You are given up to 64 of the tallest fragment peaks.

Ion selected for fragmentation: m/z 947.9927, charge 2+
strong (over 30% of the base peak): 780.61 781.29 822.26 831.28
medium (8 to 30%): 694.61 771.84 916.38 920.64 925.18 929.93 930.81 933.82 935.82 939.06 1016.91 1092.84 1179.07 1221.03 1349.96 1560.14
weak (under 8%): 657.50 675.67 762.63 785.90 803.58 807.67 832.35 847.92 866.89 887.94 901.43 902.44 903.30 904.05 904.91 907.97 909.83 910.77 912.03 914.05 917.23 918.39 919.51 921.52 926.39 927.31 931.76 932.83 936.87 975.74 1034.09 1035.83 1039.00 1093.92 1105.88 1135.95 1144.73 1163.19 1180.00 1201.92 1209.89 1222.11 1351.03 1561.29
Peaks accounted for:
ion	m/z
b6-H2O	657.50
y6	694.61
y14-H2O²⁺	771.84
y14²⁺	780.61
b7	803.58
y7	807.67
y15-H2O²⁺	822.26
y15²⁺	831.28
y8	920.64
prec-H2O²⁺	939.06
b9	975.74
y9	1035.83
y10	1092.84
y10 13C	1093.92
b11	1201.92
y11	1221.03
y11 13C	1222.11
y12	1349.96
y12 13C	1351.03
y14	1560.14
y14 13C	1561.29
Putative peptide: AYTPLEQGDLLFEITGK (confidence 0.99)
PTMs: none; Calculated monoisotopic mass: 1893.9724 Da; Error: -0.8 ppm; Matched intensity: 48%; Observed mass: 1893.971 Da

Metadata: Organism(s): Selaginella moellendorffii. Sample details: run type: fraction series; material: green tissue; extract: native protein extract, size exclusion chromatography; fraction: SEC fraction 20. The digestion used trypsin. For these measurements the instrument was Orbitrap Fusion Lumos. Fragment tolerance: 0.5 m/z.